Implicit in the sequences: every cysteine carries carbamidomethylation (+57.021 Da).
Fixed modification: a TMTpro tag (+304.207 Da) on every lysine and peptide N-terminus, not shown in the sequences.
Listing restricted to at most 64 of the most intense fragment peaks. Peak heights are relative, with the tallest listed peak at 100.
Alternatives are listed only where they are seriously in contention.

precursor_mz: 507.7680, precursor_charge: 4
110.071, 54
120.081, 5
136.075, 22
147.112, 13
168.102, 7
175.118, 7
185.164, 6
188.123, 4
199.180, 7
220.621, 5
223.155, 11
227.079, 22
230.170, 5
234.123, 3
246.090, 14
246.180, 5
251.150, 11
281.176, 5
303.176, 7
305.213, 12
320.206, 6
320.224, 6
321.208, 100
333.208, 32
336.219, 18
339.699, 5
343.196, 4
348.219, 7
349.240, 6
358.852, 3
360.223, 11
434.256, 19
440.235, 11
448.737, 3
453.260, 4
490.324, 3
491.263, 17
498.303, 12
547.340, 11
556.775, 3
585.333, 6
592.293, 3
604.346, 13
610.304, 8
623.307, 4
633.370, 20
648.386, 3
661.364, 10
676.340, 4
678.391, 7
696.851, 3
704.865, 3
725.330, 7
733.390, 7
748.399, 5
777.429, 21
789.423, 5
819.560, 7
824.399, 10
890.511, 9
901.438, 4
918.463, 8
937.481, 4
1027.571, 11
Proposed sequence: ELTELHIVDSM(+15.99)HQR 99%
Modified residues: oxidation on M11 | Formula: C80[13C]7H143N23[15N]2O28S | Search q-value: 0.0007 | Residues whose order the peaks leave open: I7-M11
Peak annotations: imm H = 110.07, y1 = 175.12, y3++ = 220.62, y2 = 303.18, cleaved tag = 305.21, b1 = 434.26, y3 = 440.24, b2 = 547.34, y5-CH4SO = 610.30, b3 = 648.39, y6-CH4SO = 725.33, b4 = 777.43, y7-CH4SO = 824.40, b5 = 890.51, b13-H2O++ = 918.46, y8-CH4SO = 937.48, b6 = 1027.57

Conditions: The proteins underwent trypsin digestion. What were the spectra measured on? Orbitrap Exploris 480. These are deconvoluted peaks, so an ion of higher charge, the precursor included, can appear at its 1+ m/z.